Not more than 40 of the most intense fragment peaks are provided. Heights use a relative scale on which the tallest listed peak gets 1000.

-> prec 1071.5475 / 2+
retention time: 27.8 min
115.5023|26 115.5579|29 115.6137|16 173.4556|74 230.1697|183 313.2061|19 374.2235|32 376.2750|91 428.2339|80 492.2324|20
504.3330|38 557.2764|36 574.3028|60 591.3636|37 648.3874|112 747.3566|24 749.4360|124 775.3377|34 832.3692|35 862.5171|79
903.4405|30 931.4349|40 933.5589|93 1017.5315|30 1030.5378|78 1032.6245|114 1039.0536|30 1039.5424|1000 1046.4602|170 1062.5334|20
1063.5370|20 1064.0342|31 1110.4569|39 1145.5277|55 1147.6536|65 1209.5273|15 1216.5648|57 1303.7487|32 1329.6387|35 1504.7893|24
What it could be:
  (+229.16)-M(+15.99)DEW(+31.99)GVDVALTGSQK(+229.16)	90%
Formula: C86[13C]8H150N20[15N]2O32S
Calculated mass: 2141.0716 Da
Matched intensity: 82%
Cleavages seen: 11 of 14
Measured neutral mass: 2141.080 Da
Residues the ladder does not order: M1-D2, E3-W4, G5-V6
Peak labels: 230.17 (whole tag), 376.28 (y1), 428.23 (b2-CH4SO), 492.23 (b2), 504.33 (y2), 557.28 (b3-CH4SO), 591.36 (y3), 648.39 (y4), 749.44 (y5), 832.37 (b5-CH4SO), 862.52 (y6), 931.43 (b6-CH4SO), 933.56 (y7), 1032.62 (y8), 1039.54 (parent-CH4SO++), 1046.46 (b7-CH4SO), 1062.53 (parent-H2O++), 1110.46 (b7), 1145.53 (b8-CH4SO), 1147.65 (y9), 1209.53 (b8), 1216.56 (b9-CH4SO), 1303.75 (y11), 1504.79 (y12-NH3)

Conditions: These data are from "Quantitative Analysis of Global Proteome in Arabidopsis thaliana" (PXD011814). The origin of the sample is Arabidopsis thaliana. Conditions of this sample: material: seedling. Enzyme used for proteolysis: trypsin. Fragment spectra were generated by HCD and measured on Q Exactive.